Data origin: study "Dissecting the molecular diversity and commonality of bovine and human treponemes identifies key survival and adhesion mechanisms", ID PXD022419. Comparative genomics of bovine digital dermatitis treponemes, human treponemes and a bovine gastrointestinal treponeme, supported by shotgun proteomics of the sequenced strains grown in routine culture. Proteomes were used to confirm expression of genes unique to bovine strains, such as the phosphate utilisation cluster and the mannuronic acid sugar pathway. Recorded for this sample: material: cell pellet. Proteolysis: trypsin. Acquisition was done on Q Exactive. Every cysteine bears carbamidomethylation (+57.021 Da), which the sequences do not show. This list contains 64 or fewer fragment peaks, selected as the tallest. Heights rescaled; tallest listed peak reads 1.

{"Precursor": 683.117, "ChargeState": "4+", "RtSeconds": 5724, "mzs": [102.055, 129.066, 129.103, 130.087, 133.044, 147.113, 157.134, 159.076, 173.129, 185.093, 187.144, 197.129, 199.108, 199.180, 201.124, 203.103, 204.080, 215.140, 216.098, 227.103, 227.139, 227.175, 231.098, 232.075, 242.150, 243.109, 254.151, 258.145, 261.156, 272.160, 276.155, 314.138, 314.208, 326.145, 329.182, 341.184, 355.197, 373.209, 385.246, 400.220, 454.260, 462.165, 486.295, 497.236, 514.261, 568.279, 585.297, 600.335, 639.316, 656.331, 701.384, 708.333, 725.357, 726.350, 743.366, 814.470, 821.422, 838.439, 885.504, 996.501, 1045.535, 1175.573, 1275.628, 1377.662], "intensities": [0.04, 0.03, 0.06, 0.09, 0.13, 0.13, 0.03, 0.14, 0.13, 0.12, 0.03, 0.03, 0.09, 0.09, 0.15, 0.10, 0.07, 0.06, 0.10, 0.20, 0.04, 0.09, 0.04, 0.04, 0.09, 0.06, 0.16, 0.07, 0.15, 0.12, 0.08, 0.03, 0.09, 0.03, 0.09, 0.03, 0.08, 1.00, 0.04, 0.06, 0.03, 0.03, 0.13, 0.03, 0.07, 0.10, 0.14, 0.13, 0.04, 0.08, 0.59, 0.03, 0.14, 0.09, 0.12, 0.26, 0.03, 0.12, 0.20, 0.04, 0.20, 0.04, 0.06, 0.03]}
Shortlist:
  SALQNAASIASLLLTTECAITNLPEK (99%)
Modified residues: only the fixed ones | Theoretical neutral mass: 2728.4317 Da | Matched intensity: 92% | Backbone bonds with an ion: 17 of 25 | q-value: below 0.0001 | Source protein: Chaperonin GroEL (groEL, A0AA87TFM2) | Protein positions: 502-527
Explained peaks:
102.055	Imm-E
129.103	y1-18
130.087	y1-17
133.044	Imm-C(cam)
147.113	y1
159.076	b2
173.129	int SI-28
185.093	int TT-18
187.144	int LT-28
197.129	int LT-18
199.108	int PE-28
199.180	int LL-28
201.124	int SI
203.103	int TT
204.080	int CA-28
215.140	int LT
216.098	int TN
227.103	int PE
227.175	int LL
231.098	int TE
232.075	int CA
242.150	int LQ
243.109	int QN
254.151	b3-18
258.145	y2-18
272.160	b3
276.155	y2
314.208	int SLL
329.182	int ITN
355.197	y3-18
373.209	y3
385.246	int IASL
400.220	b4
462.165	int TECA
486.295	y4
497.236	b5-17
514.261	b5
568.279	b6-17
585.297	b6
600.335	y5
639.316	b7-17
656.331	b7
701.384	y6
725.357	b8-18
726.350	b8-17
743.366	b8
814.470	y7
838.439	b9-18
885.504	y8
996.501	b11-18
1045.535	y9
1275.628	y11